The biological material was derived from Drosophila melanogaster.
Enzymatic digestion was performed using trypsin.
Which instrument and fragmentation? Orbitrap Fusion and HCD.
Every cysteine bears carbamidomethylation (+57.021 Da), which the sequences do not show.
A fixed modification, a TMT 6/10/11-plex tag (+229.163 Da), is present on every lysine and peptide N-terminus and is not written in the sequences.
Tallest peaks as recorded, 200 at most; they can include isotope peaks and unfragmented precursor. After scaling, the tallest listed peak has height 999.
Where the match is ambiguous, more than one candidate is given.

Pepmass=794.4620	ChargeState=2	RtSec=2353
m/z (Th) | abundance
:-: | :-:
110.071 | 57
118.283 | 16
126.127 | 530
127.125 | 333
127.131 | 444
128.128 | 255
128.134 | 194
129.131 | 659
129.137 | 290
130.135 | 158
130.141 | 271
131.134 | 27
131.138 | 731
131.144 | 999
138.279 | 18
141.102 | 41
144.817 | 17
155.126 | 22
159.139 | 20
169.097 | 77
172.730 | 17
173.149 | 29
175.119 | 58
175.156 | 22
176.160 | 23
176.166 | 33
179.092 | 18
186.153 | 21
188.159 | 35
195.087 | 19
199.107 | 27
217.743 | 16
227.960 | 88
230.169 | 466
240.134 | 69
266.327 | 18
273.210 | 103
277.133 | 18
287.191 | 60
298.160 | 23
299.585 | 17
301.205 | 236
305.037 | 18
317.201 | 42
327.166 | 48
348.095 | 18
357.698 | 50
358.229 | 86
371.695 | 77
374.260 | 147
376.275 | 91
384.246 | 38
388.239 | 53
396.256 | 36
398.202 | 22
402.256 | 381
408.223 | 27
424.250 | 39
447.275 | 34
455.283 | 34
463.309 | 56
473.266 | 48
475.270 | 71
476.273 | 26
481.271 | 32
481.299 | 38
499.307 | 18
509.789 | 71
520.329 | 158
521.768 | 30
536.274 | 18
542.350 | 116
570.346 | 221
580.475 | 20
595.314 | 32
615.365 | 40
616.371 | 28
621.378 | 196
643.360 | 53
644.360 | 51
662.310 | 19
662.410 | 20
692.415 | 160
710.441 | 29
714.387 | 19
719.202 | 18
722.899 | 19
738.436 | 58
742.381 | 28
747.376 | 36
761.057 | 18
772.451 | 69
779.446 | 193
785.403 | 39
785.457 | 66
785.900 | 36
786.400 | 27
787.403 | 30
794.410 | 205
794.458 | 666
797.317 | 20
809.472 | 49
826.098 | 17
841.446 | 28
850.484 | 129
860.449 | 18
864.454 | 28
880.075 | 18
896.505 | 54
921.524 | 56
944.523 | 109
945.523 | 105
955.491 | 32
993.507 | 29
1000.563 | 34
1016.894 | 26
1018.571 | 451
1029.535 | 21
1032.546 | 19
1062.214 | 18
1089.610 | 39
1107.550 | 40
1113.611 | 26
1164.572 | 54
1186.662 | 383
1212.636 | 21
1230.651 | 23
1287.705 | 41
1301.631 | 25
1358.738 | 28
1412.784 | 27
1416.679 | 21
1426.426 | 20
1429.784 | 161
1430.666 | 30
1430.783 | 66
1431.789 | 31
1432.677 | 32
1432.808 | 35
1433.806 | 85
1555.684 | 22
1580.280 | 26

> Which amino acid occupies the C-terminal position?
K, lysine.

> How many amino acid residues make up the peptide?
The peptide is 13 residues long.

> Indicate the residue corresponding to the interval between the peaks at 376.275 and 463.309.
A gap of 87.034 fits serine (S), residue mass 87.032.

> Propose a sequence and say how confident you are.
{"ATPAPAASATGSK": "secure"}

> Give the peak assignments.
tag reporter 131.144 | tag reporter 131.138 | prec++ 794.458 | tag reporter 129.131 | tag reporter 126.127 | whole tag 230.169 | y9 1018.571 | tag reporter 127.131 | y11 1186.662 | b2 402.256 | tag reporter 127.125 | tag reporter 129.137 | tag reporter 130.141 | tag reporter 128.128 | b1 301.205 | b4 570.346 | y4 621.378 | tag reporter 128.134 | y6 779.446 | y5 692.415 | tag reporter 130.135 | y3 520.329 | a2 374.260 | y7 850.484 | a4 542.350 | a1 273.210 | y1 376.275 | internal-PA 169.097 | y9++ 509.789 | internal-APA 240.134 | prec-H2O++ 785.457 | b6 738.436 | y8 921.524 | y2 463.309 | b8 896.505 | b7 809.472 | internal-PAAS 327.166 | internal-PA-CO 141.102 | y12 1287.705 | y10 1089.610 | b3-H2O 481.299 | b2-H2O 384.246 | y9-H2O 1000.563 | a6 710.441 | internal-PAPAA 408.223 | tag reporter 131.134 | internal-TP 199.107 | internal-PAASA 398.202 | b12 1212.636 | b3 499.307